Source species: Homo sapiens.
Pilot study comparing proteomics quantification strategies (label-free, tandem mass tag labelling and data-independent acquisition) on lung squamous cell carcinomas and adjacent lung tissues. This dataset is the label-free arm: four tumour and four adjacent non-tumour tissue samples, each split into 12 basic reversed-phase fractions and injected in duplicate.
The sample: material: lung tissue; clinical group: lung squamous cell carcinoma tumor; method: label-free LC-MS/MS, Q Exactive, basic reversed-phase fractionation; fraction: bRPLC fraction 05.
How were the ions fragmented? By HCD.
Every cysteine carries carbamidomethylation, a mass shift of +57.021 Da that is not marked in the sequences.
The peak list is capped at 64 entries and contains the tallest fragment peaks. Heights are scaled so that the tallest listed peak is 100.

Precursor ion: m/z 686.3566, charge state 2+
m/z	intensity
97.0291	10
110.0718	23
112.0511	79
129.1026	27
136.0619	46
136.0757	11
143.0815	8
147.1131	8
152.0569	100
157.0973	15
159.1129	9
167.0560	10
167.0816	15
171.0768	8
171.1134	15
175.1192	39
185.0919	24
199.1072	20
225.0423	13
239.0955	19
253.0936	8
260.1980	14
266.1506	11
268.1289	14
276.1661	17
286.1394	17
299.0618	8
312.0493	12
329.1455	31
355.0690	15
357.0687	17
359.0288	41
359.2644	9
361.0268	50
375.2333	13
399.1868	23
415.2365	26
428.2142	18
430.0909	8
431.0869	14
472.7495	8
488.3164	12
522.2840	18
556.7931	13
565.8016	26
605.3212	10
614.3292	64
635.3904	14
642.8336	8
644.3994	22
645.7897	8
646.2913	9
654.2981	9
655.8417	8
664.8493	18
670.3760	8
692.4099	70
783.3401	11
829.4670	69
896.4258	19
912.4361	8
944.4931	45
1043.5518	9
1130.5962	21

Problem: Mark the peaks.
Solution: immonium H = 110.0718, y1 = 175.1192, y2 = 276.1661, b3 = 329.1455, y3 = 375.2333, int PSVD = 399.1868, y7^2 = 415.2365, b4 = 428.2142, y8^2 = 472.7495, y4 = 488.3164, y9^2 = 522.2840, y10-H2O^2 = 556.7931, y10^2 = 565.8016, y11-H2O^2 = 605.3212, y11^2 = 614.3292, y5 = 635.3904, y6 = 692.4099, y7 = 829.4670, y8 = 944.4931, y9 = 1043.5518, y10 = 1130.5962

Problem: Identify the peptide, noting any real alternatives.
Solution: (+43.01)-TPSVDHGFLVTR, probability 0.99

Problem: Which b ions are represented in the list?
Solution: b3 and b4.

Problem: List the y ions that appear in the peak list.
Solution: y1, y2, y3, y4, y5, y6, y7, y8, y9, y10 and y11.

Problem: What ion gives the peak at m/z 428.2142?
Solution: The peak at m/z 428.2142 comes from b4, that is, the first 4 residues (TPSV), charge 1+.